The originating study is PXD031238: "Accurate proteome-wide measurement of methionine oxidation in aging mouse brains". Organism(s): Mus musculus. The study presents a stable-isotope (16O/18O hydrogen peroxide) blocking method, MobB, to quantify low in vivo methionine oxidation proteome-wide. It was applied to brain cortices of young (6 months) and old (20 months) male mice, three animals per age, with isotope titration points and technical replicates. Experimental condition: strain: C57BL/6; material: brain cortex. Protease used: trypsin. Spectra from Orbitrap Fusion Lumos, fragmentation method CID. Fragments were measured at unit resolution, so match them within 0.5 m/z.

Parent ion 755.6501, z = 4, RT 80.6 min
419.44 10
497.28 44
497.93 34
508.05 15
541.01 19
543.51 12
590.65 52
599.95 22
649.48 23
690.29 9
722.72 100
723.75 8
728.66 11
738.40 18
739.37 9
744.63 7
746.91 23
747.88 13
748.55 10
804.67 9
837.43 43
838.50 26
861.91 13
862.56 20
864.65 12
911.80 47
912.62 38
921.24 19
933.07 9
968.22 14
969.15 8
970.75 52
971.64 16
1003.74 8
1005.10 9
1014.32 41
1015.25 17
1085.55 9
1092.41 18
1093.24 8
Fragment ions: {"837.43": "y9", "419.44": "y9++", "497.28": "y10++ +R", "541.01": "y11++ +S", "590.65": "y12++ +V", "804.67": "y16++", "861.91": "y17++ +D", "911.80": "y18++ +V", "968.22": "y19++ +L", "1003.74": "y20++ +A", "1085.55": "b11", "864.65": "b17++", "921.24": "b18++ +L", "970.75": "b19++ +V", "1092.41": "b21++ +SR", "1005.10": "b20-H2O++", "1014.32": "b20++ or b10", "838.50": "y9 isotope"}
Assignment: TPESFLGPNAALVDLDSLVSRPGPTPPGSK
Est. probability: 90%
Modifications: none
Chemical formula: C134H215N35O44
Theoretical neutral mass: 3018.5662 Da
Precursor error: +1.7 ppm
Share of listed intensity explained: 51%
Protein: Epsin-1 (Epn1, Q80VP1)
Location: 469-498
Stretches of unproven order: T1-A10, L15-S17, P22-K30